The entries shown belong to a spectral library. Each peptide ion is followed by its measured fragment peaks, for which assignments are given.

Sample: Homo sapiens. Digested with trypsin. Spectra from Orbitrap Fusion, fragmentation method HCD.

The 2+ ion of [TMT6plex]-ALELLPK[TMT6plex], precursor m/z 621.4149
110.07	8	?
120.08	10	?
120.52	2	?
136.08	5	?
157.10	2	?
158.14	2	?
159.09	4	?
173.15	2	?
173.46	18	?
175.12	3	?
175.16	2	?
176.16	5	?
188.16	2	?
211.14	2	int. LP
213.09	4	?
230.17	50	intact tag
234.12	2	?
237.17	3	?
243.13	2	int. LE
248.18	21	?
273.21	7	a1
301.21	25	b1
376.28	27	y1
377.24	3	?
380.23	4	?
386.30	4	a2
400.27	4	?
404.70	2	?
414.29	17	b2
420.78	2	?
463.31	2	?
472.33	3	?
473.33	100	y2
474.29	2	?
489.36	5	?
490.32	5	?
490.80	5	?
492.26	14	?
501.29	2	?
505.32	2	?
506.80	4	?
515.34	6	a3
517.28	3	?
537.29	2	?
543.33	37	b3
560.14	2	?
561.35	4	?
568.40	2	y3-H2O
572.40	4	?
575.29	11	?
586.41	18	y3
599.70	3	?
601.35	2	?
612.41	3	parent-H2O 2+
614.37	10	?
628.37	3	?
628.42	4	a4
656.42	45	b4
662.40	3	?
663.89	2	?
672.40	3	?
673.38	2	?
673.45	6	?
674.36	3	?
675.41	2	?
676.36	3	?
699.50	13	y4
727.46	10	?
733.33	3	?
734.93	2	?
741.50	4	a5
750.47	14	?
759.46	9	?
769.50	62	b5
782.53	2	?
809.40	3	?
815.79	2	?
828.54	13	y5
841.54	3	?
846.48	2	?
847.49	4	?
853.49	2	?
856.46	3	?
865.50	4	?
897.56	3	?
898.56	7	?
909.55	2	?
912.83	2	?
932.50	3	?
941.63	16	y6
974.51	2	?
1012.66	7	?
1083.59	6	?
1083.71	16	?
1084.60	7	?
1084.71	36	?
1086.59	8	?
1087.60	5	?
1087.72	16	?
1209.57	2	?
Posterior probability: 0.99